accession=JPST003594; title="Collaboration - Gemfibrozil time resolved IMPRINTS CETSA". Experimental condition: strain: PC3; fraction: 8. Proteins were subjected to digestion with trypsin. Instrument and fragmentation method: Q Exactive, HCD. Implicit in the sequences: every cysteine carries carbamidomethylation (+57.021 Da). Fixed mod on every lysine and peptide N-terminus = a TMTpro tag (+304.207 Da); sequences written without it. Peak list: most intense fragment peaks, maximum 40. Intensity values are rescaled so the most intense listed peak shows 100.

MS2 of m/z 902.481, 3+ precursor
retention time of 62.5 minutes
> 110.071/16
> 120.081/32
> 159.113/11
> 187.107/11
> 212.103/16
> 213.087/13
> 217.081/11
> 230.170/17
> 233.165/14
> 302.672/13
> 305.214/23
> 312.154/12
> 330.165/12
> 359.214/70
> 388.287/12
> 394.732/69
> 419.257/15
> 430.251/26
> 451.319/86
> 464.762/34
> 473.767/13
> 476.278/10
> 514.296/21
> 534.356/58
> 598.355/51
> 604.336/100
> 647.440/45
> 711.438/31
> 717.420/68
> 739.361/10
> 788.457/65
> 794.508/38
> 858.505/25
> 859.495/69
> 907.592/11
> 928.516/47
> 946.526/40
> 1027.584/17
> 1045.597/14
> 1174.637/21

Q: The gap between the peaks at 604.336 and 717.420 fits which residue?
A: They sit 113.084 apart, and that matches leucine or isoleucine (L/I) (residue mass 113.084).

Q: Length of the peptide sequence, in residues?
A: Its length is 20 residues.

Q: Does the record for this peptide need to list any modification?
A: Yes, the peptide bears oxidation on M19.

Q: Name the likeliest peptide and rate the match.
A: NGQLAASVETAGDSELFLM[+15.9949]K
Reliability: confident

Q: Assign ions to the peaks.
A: 120.081 (immonium F); 159.113 (SV-CO internal); 187.107 (SV internal); 217.081 (SE internal); 305.214 (cleaved tag); 312.154 (VET-H2O internal); 330.165 (VET internal); 419.257 (b1); 451.319 (y1); 476.278 (b2); 534.356 (y2-CH4SO); 598.355 (y2); 604.336 (b3); 647.440 (y3-CH4SO); 711.438 (y3); 717.420 (b4); 788.457 (b5); 794.508 (y4-CH4SO); 858.505 (y4); 859.495 (b6); 907.592 (y5-CH4SO); 928.516 (b7-H2O); 946.526 (b7); 1027.584 (b8-H2O); 1045.597 (b8); 1174.637 (b9)

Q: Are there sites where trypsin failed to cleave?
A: No, none.

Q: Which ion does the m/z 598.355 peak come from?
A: The m/z 598.355 peak is y2, meaning the last 2 residues (MK), charge 1+.